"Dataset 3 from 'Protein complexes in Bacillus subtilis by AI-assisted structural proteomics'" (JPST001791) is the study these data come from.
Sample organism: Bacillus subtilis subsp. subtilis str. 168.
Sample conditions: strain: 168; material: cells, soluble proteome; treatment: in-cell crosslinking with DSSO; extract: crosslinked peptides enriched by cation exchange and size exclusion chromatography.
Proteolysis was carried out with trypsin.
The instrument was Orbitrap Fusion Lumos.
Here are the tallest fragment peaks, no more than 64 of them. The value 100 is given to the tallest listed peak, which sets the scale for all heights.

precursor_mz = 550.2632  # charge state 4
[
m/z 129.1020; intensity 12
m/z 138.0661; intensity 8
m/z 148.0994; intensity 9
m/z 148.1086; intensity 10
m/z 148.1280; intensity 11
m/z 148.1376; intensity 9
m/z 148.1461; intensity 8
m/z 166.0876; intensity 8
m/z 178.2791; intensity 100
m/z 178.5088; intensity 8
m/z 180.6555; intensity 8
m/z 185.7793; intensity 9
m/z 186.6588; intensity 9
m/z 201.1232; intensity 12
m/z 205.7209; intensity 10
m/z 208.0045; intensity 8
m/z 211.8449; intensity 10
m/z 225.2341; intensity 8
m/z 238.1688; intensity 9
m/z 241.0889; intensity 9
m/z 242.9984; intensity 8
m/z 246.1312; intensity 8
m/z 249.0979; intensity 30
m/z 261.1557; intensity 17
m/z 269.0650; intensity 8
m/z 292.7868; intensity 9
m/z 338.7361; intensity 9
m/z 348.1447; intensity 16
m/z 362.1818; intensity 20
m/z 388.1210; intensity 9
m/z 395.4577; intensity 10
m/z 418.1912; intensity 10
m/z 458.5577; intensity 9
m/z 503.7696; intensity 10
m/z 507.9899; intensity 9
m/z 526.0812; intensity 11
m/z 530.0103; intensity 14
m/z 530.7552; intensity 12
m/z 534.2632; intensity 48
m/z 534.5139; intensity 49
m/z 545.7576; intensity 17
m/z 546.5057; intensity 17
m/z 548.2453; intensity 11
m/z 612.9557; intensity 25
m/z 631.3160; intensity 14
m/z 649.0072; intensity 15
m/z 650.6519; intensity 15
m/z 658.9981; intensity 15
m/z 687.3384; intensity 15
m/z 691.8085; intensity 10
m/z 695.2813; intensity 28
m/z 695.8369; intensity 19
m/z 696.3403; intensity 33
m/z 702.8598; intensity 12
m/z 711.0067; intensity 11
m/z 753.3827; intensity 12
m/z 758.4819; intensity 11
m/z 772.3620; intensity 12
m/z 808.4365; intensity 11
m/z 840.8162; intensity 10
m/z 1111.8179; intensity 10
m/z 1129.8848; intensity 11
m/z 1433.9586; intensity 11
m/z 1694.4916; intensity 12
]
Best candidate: [Gln->pyro-Glu]-QHIGEM[Oxidation]IEENHHLQLENK (0.90)
Explained intensity: 37%
Cleavages seen: 8 of 17
Protein's organism: Bacillus subtilis
Measured neutral mass: 2197.024 Da
Fragment annotation:
m/z 129.1020: y1-H2O
m/z 249.0979: b2
m/z 261.1557: y2
m/z 348.1447: b6 2+
m/z 362.1818: b3
m/z 534.2632: parent-CH4SO 4+
m/z 534.5139: parent-CH4SO 4+ iso1
m/z 545.7576: parent-H2O 4+
m/z 548.2453: b5
m/z 612.9557: y15 3+
m/z 631.3160: y10 2+
m/z 650.6519: y16 3+
m/z 695.2813: b6
m/z 695.8369: y11 2+
m/z 696.3403: y17 3+